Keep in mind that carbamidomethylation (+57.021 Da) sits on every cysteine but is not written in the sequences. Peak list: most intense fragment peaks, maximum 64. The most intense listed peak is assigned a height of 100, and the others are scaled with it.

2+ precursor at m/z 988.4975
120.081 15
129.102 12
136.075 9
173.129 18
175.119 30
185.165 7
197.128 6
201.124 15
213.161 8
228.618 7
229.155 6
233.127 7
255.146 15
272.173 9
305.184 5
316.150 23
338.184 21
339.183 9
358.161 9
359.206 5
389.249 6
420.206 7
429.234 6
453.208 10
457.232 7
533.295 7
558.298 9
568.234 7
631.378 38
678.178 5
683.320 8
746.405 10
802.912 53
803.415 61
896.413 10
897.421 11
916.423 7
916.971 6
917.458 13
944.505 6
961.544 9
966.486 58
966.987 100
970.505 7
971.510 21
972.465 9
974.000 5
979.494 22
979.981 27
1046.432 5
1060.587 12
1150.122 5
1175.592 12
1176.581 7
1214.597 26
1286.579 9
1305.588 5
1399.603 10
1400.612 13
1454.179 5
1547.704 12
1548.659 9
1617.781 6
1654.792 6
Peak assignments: y1+ +R (175.119), y2+ +P (272.173), y3+ +S (359.206), y5+ +QA (558.298), y9+ (1060.587), y10+ +D (1175.592), y13++ +SWR (802.912), y15++ +LD (916.971), b7+ (916.423), b10+ +EFL (1305.588), b13+ +IQA (1617.781), y2-NH3+ (255.146), a2+ (229.155), precursor-H2O++ (979.494), precursor-NH3++ (979.981), internal LDS (316.150), imm. F (120.081), y13++ iso1 (803.415)
First choice: [Acetyl]-TLDSWRDEFLIQASPR [80%]

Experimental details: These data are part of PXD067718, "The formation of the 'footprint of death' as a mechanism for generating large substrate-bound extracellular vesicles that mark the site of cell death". Organism of origin: Homo sapiens. Sample details: strain: A431; treatment: BH3-mimetic cocktail (ABT-737 plus S63845); dose: 2.5 µM ABT-737, 0.5 µM S63845. Enzyme used for proteolysis: trypsin. Instrument = Orbitrap Eclipse; fragmentation = HCD.